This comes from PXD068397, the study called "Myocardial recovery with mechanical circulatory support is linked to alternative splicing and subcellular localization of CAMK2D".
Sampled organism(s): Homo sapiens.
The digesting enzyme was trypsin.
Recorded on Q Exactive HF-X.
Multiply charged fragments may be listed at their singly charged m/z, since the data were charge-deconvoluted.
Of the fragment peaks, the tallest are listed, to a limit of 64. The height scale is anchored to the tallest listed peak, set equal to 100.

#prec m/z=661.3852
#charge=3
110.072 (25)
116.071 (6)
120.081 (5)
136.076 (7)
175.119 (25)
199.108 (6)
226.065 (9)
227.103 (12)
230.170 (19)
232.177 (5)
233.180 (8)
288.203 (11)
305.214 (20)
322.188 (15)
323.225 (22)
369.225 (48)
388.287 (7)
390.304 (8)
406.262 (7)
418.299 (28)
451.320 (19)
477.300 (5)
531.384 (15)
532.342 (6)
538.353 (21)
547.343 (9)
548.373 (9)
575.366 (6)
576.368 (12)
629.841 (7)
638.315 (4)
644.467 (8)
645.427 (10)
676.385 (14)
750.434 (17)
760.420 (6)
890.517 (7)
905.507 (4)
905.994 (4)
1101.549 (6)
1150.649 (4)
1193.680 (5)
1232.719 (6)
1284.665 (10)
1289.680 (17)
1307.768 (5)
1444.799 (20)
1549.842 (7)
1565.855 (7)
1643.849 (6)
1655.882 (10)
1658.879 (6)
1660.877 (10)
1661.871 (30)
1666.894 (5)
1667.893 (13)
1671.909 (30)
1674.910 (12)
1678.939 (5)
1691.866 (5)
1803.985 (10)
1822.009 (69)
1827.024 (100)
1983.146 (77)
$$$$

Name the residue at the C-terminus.
Lysine (K).

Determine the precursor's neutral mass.
From (m/z − 1.00728) × 3 we get 1981.134 Da.

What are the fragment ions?
y1	451.320
y2	538.353
y4	750.434
y8	1193.680
b1	418.299
b2	547.343
b3	676.385
b5	890.517
b8	1232.719
b10	1444.799
a1	390.304
whole tag	305.214

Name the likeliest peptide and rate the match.
(tmtpro)-LEEITVSRPDSK(tmtpro) - almost certain, 99%

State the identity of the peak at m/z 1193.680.
m/z 1193.680: y8, the last 8 residues (TVSRPDSK), charge 1+.